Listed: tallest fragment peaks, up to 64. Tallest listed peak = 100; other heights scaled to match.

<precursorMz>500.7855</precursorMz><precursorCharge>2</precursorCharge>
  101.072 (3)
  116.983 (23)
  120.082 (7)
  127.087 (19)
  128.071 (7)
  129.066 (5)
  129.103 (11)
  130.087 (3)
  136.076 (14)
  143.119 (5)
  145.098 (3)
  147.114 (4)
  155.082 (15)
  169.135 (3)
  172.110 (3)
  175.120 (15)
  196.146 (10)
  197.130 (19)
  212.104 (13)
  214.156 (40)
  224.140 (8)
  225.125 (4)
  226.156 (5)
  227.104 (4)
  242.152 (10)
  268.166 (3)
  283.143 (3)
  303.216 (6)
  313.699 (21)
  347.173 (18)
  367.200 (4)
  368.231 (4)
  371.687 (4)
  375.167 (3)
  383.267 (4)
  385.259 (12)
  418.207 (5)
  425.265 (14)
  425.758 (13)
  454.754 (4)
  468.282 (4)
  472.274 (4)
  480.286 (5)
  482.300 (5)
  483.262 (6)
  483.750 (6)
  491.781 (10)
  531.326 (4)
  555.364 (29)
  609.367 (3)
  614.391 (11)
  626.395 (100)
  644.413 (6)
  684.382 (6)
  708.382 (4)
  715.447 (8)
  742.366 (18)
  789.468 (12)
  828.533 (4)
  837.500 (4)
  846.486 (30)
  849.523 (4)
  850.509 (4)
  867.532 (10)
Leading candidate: GPGYAGIPIR, 0.99
Molecular formula: C46H73N13O12
Theoretical neutral mass: 999.5502 Da
Precursor mass error: +6.3 ppm
Cleavages seen: 7 of 9
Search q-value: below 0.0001
Order not shown by the fragments: G6-I7, P8-I9
What each peak is:
  101.072 (3) [internal AG-CO]
  116.983 (23) [unknown]
  120.082 (7) [unknown]
  127.087 (19) [a2]
  128.071 (7) [unknown]
  129.066 (5) [internal AG]
  129.103 (11) [unknown]
  130.087 (3) [unknown]
  136.076 (14) [Imm-Y]
  143.119 (5) [unknown]
  145.098 (3) [unknown]
  147.114 (4) [unknown]
  155.082 (15) [b2]
  169.135 (3) [unknown]
  172.110 (3) [unknown]
  175.120 (15) [y1]
  196.146 (10) [unknown]
  197.130 (19) [unknown]
  212.104 (13) [b3]
  214.156 (40) [unknown]
  224.140 (8) [unknown]
  225.125 (4) [unknown]
  226.156 (5) [unknown]
  227.104 (4) [unknown]
  242.152 (10) [internal AGI]
  268.166 (3) [internal GIP]
  283.143 (3) [unknown]
  303.216 (6) [unknown]
  313.699 (21) [unknown]
  347.173 (18) [a4]
  367.200 (4) [unknown]
  368.231 (4) [y3-NH3]
  371.687 (4) [unknown]
  375.167 (3) [b4]
  383.267 (4) [unknown]
  385.259 (12) [y3]
  418.207 (5) [unknown]
  425.265 (14) [unknown]
  425.758 (13) [unknown]
  454.754 (4) [unknown]
  468.282 (4) [unknown]
  472.274 (4) [y9(2+)]
  480.286 (5) [unknown]
  482.300 (5) [unknown]
  483.262 (6) [unknown]
  483.750 (6) [unknown]
  491.781 (10) [p-H2O(2+)]
  531.326 (4) [unknown]
  555.364 (29) [y5]
  609.367 (3) [y6-NH3]
  614.391 (11) [unknown]
  626.395 (100) [y6]
  644.413 (6) [unknown]
  684.382 (6) [unknown]
  708.382 (4) [unknown]
  715.447 (8) [unknown]
  742.366 (18) [unknown]
  789.468 (12) [y7]
  828.533 (4) [unknown]
  837.500 (4) [unknown]
  846.486 (30) [y8]
  849.523 (4) [unknown]
  850.509 (4) [unknown]
  867.532 (10) [unknown]

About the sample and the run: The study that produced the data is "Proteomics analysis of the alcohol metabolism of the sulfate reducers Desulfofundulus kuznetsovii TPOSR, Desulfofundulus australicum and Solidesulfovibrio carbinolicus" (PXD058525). Experimental condition: material: cells; genotype: wild type; treatment: electron donor: methanol; dose: 20 mM; medium: sulfate basal medium with cobalt and vitamin B12; time: mid-exponential phase. The peptides result from digestion with trypsin. For these measurements the instrument was Orbitrap Exploris 480 and fragmentation was done by HCD.